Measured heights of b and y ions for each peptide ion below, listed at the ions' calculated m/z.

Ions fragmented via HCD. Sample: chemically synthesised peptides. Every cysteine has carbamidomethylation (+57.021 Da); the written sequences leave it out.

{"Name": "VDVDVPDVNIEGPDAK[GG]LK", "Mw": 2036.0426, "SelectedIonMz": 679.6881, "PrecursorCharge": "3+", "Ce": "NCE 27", "mz": [147.113,215.103,260.197,314.171,393.229,421.740,429.198,486.261,502.335,528.266,542.803,573.372,599.825,625.319,649.359,688.399,706.873,740.346,755.399,785.452,804.933,839.415,842.473,862.447,911.981,969.494,971.516,1066.542,1084.600,1198.643,1297.711,1412.738,1509.791], "rel": [50,509,60,180,120,90,589,20,60,250,30,110,20,30,20,50,10,70,999,230,130,50,689,40,50,20,529,20,110,140,30,10,60], "annotation": ["y1","b2","y2","b3","y6 2+","y7 2+","b4","y8 2+","y3","b5","y9 2+","y4","y10 2+","b6","y11 2+","y5","y12 2+","b7","y13 2+","y6","y14 2+","b8","y7","y15 2+","y16 2+","y17 2+","y8","b10","y9","y10","y11","y12","y13"]}

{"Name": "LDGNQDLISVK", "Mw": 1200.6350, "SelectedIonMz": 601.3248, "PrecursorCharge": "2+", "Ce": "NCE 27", "mz": [147.113,229.118,246.181,286.140,333.213,400.183,401.737,446.297,458.759,487.269,528.241,544.783,559.381,643.268,674.408,756.352,802.467,869.436,916.510,973.531,1088.558], "rel": [350,609,140,100,999,110,30,300,40,70,80,110,200,70,470,80,340,40,130,899,609], "annotation": ["y1","b2","y2","b3","y3","b4","y7 2+","y4","y8 2+","y9 2+","b5","y10 2+","y5","b6","y6","b7","y7","b8","y8","y9","y10"]}

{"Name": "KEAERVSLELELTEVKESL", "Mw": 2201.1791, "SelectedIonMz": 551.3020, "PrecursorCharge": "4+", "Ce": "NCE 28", "mz": [132.102,219.134,403.219,428.898,457.259,459.761,476.271,500.275,521.780,543.289,575.340,578.322,642.843,662.025,691.035,692.035,699.385,704.383,713.394,749.909,805.430,814.430,863.965,918.514,1042.553], "rel": [110,40,130,20,30,30,130,80,230,40,290,360,999,40,70,30,350,270,20,70,260,50,10,40,20], "annotation": ["y1","y2","y7 2+","b11 3+","b8 2+","y8 2+","y4","b13 3+","b9 2+","b14 3+","y5","b10 2+","b11 2+","b17 3+","b18 3+","y18 3+","b12 2+","y6","b6","b13 2+","y7","b14 2+","b15 2+","y8","b9"]}

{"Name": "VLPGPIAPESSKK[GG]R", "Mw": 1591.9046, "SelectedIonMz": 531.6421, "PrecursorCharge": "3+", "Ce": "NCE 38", "mz": [175.119,213.160,316.696,360.212,417.257,424.733,473.259,508.778,545.352,565.320,613.846,632.384,642.357,690.883,719.416,848.458,945.511,1016.548,1129.632,1283.707], "rel": [60,80,10,40,40,30,390,340,40,50,110,70,140,20,190,90,999,360,60,30], "annotation": ["y1","b2","y4 2+","y5 2+","y2","y6 2+","y7 2+","y8 2+","y3","y9 2+","y10 2+","y4","y11 2+","y12 2+","y5","y6","y7","y8","y9","y11"]}

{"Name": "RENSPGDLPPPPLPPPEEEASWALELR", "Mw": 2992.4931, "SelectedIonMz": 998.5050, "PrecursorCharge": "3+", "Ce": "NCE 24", "mz": [435.209,483.736,532.262,580.788,629.315,685.857,715.352,734.383,756.327,763.878,812.404,869.411,965.999,966.464,1014.525,1063.052,1370.706,1429.696,1526.749,1623.801], "rel": [20,50,50,60,50,60,30,60,50,70,999,150,30,50,50,110,340,20,60,90], "annotation": ["b8 2+","b9 2+","b10 2+","b11 2+","b12 2+","b13 2+","y12 2+","b14 2+","b7","y13 2+","y14 2+","b8","y17 2+","b9","y18 2+","y19 2+","b13","y12","y13","y14"]}

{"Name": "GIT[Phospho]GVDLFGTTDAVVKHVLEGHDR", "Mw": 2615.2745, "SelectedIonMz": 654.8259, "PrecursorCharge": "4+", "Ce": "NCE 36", "mz": [171.113,175.119,481.744,484.226,545.791,595.325,613.269,644.860,680.378,726.353,737.892,788.416,825.421,838.939,867.450,940.984,962.480,1090.575,1189.644], "rel": [300,430,370,420,270,210,360,240,320,749,380,420,729,260,619,509,999,629,380], "annotation": ["b2","y1","y8 2+","y4","y9 2+","y10 2+","y5","y11 2+","y12 2+","y6","y13 2+","y14 2+","y7","y15 2+","y16 2+","y17 2+","y8","y9","y10"]}

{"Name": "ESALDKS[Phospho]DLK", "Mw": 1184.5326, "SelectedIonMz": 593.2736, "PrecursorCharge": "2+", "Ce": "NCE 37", "mz": [147.113,217.082,260.197,288.119,375.224,516.230,644.325,785.344], "rel": [679,150,999,150,90,40,40,70], "annotation": ["y1","b2","y2","b3","y3","b5","b6","y6"]}

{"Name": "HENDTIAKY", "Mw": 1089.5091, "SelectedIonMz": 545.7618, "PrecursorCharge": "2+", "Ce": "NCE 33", "mz": [182.081,267.109,299.117,310.176,355.659,381.152,381.213,455.225,494.297,496.179,595.345,597.226,710.310,781.348,824.415,909.442,953.457], "rel": [130,599,50,679,10,110,240,10,30,460,70,789,699,999,130,50,140], "annotation": ["y1","b2","b5 2+","y2","b6 2+","b3","y3","b8 2+","y4","b4","y5","b5","b6","b7","y7","b8","y8"]}